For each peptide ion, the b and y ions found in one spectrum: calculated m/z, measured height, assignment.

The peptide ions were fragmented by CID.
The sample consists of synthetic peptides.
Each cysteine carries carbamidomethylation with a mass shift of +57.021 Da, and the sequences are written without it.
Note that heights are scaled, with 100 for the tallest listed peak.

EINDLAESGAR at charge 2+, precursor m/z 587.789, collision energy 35
175.1190=5 = y1
243.1339=7 = b2
246.1561=4 = y2
303.1775=25 = y3
357.1768=3 = b3
390.2096=89 = y4
466.7253=13 = y9²⁺
472.2038=14 = b4
519.2521=100 = y5
523.2673=2 = y10²⁺
656.3250=19 = b6
703.3734=25 = y7
785.3676=11 = b7
818.4003=17 = y8
872.3996=6 = b8
929.4211=2 = b9
932.4432=39 = y9
1000.4582=3 = b10

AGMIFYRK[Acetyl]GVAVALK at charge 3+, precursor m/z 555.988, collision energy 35
260.1969=8 = y2
373.1904=9 = b4
420.2153=1 = b7²⁺
430.3024=2 = y4
492.3217=9 = y9²⁺
501.3395=10 = y5
505.2680=5 = b8²⁺
520.2588=7 = b5
533.7787=5 = b9²⁺
573.8533=27 = y10²⁺
583.3130=10 = b10²⁺
600.4079=3 = y6
618.8315=3 = b11²⁺
647.3875=100 = y11²⁺
657.4294=4 = y7
668.3657=1 = b12²⁺
683.3221=2 = b6
703.8843=53 = b13²⁺
760.4263=1 = b14²⁺
769.4498=7 = y13²⁺
797.9605=7 = y14²⁺
827.5349=2 = y8

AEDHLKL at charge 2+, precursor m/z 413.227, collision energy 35
132.1019=20 = y1
201.0870=50 = b2
227.0901=2 = b4²⁺
255.6736=5 = y4²⁺
260.1969=30 = y2
283.6321=3 = b5²⁺
313.1870=64 = y5²⁺
316.1139=15 = b3
347.6796=57 = b6²⁺
373.2809=37 = y3
377.7083=23 = y6²⁺
453.1729=22 = b4
510.3398=34 = y4
566.2569=68 = b5
625.3668=100 = y5
694.3519=67 = b6
754.4094=8 = y6

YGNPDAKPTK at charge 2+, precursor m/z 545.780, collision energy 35
221.0921=13 = b2
248.1605=2 = y2
335.1350=27 = b3
345.2133=33 = y3
378.7162=16 = y7²⁺
422.2034=2 = b8²⁺
432.1878=4 = b4
435.7376=38 = y8²⁺
464.2484=20 = y9²⁺
473.3082=12 = y4
618.2518=7 = b6
659.3723=8 = y6
746.3468=12 = b7
756.4250=100 = y7
843.3995=2 = b8
870.4680=7 = y8
927.4894=5 = y9
944.4472=6 = b9